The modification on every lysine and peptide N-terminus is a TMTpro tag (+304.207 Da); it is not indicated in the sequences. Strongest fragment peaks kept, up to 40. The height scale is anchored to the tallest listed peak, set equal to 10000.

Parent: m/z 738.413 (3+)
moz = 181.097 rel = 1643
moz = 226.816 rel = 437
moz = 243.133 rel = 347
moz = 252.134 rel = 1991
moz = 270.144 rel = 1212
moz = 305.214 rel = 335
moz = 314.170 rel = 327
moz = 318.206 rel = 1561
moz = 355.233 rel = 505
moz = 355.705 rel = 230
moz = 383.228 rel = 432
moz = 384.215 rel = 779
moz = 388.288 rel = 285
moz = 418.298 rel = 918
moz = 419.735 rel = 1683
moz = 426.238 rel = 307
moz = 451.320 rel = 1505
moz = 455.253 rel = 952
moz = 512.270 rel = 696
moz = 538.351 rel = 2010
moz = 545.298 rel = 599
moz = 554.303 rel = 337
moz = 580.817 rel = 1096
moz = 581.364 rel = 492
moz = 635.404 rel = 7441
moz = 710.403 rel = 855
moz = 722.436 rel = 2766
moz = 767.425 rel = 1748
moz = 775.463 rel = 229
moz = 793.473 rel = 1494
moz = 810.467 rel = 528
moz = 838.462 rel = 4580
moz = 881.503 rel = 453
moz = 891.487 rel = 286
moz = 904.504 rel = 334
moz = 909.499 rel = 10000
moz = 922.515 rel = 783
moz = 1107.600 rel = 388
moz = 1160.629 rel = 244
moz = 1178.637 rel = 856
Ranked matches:
#1 LYEGAAPTAIEASPSK (confidence 0.99)
Mods: only the fixed ones
Molecular formula: C87[13C]14H163N19[15N]4O31
Calculated mass: 2212.2236 Da
Share of listed intensity explained: 84%
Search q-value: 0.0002
From protein: Lipoprotein (Bd1913, Q6MLU2)
Location: 43-58
Organism: Bdellovibrio bacteriovorus
Peak assignments: 243.133 [internal-IE], 252.134 [internal-APT-H2O], 270.144 [internal-APT], 305.214 [cleaved tag], 314.170 [internal-AIE], 318.206 [y3++], 383.228 [internal-PTAI], 418.298 [b1], 451.320 [y1], 512.270 [internal-PTAIE], 538.351 [y2], 581.364 [b2], 635.404 [y3], 710.403 [b3], 722.436 [y4], 767.425 [b4], 775.463 [y5-H2O], 793.473 [y5], 810.467 [a5], 838.462 [b5], 881.503 [a6], 891.487 [b6-H2O], 904.504 [y6-H2O], 909.499 [b6], 922.515 [y6], 1107.600 [b8], 1160.629 [b9-H2O], 1178.637 [b9]

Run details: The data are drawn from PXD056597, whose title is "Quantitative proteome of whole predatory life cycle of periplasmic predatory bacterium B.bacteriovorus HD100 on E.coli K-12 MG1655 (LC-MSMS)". Sample: Bdellovibrio bacteriovorus HD100. Sample details: strain: HD100 and K-12 MG1655; material: cell pellet; genotype: wild type; medium: Ca/HEPES buffer. The protease used was trypsin. Which instrument? Orbitrap Fusion Lumos.